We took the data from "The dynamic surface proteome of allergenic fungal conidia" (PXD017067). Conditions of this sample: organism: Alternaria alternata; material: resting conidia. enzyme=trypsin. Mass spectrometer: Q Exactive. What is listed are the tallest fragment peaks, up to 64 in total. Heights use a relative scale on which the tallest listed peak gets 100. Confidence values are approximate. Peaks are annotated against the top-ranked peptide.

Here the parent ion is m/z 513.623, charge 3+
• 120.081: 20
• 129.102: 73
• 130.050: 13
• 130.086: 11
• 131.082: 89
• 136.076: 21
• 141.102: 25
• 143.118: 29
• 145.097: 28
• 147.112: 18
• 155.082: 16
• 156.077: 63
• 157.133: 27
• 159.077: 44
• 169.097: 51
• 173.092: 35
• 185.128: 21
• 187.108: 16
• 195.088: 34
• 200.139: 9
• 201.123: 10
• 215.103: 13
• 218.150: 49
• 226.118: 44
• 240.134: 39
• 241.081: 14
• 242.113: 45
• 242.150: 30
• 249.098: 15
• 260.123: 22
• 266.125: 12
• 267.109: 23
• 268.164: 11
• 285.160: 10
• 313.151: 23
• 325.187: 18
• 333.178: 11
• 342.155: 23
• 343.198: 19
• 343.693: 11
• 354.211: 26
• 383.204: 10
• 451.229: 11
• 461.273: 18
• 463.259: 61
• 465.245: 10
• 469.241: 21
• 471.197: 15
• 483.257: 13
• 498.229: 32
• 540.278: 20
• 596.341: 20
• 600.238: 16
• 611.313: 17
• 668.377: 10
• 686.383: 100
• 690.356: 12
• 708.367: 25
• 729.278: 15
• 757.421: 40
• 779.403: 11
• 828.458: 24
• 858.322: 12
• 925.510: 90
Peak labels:
129.10	y1-H2O
130.09	y1-NH3
131.08	a2
141.10	PA-CO internal
145.10	AT-CO internal
147.11	y1
155.08	AT-H2O internal
157.13	AL-CO internal
159.08	b2
169.10	PA internal
173.09	AT internal
185.13	AL internal
200.14	y2-H2O
201.12	y2-NH3
218.15	y2
226.12	PQ internal
240.13	PAA internal
242.11	b3-H2O
242.15	ALG internal
260.12	b3
268.16	GIP internal
313.15	b4-H2O
333.18	y3
343.20	TALG internal
343.69	y6²⁺
354.21	PQK internal
461.27	y4
463.26	y9²⁺
465.25	PAAPQ internal
469.24	PQKD internal
483.26	b6-H2O
540.28	PQKDA internal
596.34	b7-H2O
668.38	y6-H2O
686.38	y6
757.42	y7
828.46	y8
925.51	y9
Interpretation: SATALGIPAAPQKDAK
ID confidence: near certain
PTMs: none | Elemental formula: C67H115N19O22 | Bonds covered: 10 of 15 | Protein match: ATP citrate synthase (AA0117_g249, A0A177DSJ7) | Observed mass: 1537.847 Da | Order not shown by the fragments: S1-A2, A4-I7, P11-Q12